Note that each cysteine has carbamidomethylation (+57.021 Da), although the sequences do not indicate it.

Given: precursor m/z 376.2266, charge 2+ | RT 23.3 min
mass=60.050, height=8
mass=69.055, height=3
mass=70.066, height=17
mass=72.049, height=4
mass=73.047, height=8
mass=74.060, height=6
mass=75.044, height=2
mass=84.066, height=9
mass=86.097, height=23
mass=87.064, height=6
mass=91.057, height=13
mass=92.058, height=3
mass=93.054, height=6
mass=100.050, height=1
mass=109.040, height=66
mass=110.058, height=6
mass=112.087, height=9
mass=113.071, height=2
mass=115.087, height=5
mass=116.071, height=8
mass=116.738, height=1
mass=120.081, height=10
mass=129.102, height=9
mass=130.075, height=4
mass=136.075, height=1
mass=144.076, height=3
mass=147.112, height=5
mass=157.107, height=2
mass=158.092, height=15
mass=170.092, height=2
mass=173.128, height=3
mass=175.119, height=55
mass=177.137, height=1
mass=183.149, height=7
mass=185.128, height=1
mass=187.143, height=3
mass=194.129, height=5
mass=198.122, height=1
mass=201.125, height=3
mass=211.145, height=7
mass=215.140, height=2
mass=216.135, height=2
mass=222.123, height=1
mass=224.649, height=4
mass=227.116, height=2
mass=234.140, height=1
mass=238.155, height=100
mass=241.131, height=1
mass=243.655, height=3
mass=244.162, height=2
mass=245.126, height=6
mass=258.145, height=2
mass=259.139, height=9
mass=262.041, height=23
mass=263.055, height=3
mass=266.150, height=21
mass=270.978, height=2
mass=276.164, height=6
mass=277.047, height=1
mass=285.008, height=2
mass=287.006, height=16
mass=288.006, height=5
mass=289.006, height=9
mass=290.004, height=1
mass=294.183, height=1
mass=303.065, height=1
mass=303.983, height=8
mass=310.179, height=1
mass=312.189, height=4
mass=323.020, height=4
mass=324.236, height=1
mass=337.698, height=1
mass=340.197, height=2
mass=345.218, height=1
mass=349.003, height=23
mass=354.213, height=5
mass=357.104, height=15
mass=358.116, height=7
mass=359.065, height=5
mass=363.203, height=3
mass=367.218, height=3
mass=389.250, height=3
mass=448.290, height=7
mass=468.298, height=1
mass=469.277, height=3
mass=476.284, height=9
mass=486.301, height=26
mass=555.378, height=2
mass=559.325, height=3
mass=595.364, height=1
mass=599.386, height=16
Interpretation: LPPAPTR, 0.65
Observed mass: 750.439 Da
Fragment annotation:
Imm-P	70.066
Imm-T	74.060
Imm-L/I	86.097
Imm-R-17	112.087
y1-18	157.107
y1-17	158.092
y1	175.119
a2	183.149
b2	211.145
y2-17	259.139
int. PPA	266.150
y2	276.164
int. PPAP	363.203
prec-18^2	367.218
a5	448.290
b5	476.284
b6-18	559.325

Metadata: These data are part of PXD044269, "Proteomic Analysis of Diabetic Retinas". Material from Mus musculus was analysed. Retina lysates in T-PER, SDS-PAGE with lanes cut into 3 fractions, in-gel trypsin digestion; nano-LC on a C18 column coupled to a Q Exactive HF-X, top-18 data-dependent MS2. Enzyme used for proteolysis: trypsin.